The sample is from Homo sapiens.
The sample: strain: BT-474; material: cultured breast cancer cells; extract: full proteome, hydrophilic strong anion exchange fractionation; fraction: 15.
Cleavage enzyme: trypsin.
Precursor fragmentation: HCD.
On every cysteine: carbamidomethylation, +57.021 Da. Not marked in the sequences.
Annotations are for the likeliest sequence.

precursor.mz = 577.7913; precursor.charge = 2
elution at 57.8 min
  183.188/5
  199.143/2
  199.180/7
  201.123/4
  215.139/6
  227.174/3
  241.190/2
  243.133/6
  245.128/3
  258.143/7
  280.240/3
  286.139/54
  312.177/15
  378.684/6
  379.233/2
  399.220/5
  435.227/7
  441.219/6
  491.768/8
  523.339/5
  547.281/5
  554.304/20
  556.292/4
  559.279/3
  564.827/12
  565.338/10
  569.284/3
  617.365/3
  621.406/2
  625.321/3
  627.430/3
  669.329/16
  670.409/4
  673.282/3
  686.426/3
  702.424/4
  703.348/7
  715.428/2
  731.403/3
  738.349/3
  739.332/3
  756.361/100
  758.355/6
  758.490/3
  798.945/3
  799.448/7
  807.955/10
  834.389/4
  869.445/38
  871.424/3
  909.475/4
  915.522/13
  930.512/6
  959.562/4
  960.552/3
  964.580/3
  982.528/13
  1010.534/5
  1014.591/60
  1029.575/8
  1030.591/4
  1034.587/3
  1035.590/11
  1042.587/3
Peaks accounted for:
y2+ 312.18
y3+ 441.22
y4+ 554.30
y5+ 669.33
y6+ 756.36
y6++ 378.68
y7+ 869.45
y7++ 435.23
y8+ 982.53
y8++ 491.77
b2+ 286.14
b3+ 399.22
y6-H2O+ 738.35
y6-NH3+ 739.33
a2+ 258.14
p-NH3++ 569.28
internal LI-CO 199.18
internal IS 201.12
internal LE-CO 215.14
internal LI 227.17
internal LE 243.13
Top candidate: (carb)-ELISDLEHR [99%]
Modifications: carbamylation on the N-terminus | Chemical formula: C48H79N15O18 | Monoisotopic mass: 1153.5728 Da | Mass error: -4.1 ppm | Cleavages seen: 7 of 8 | Species: Homo sapiens | Neutral mass: 1153.568 Da | Stretches of unproven order: H8-R9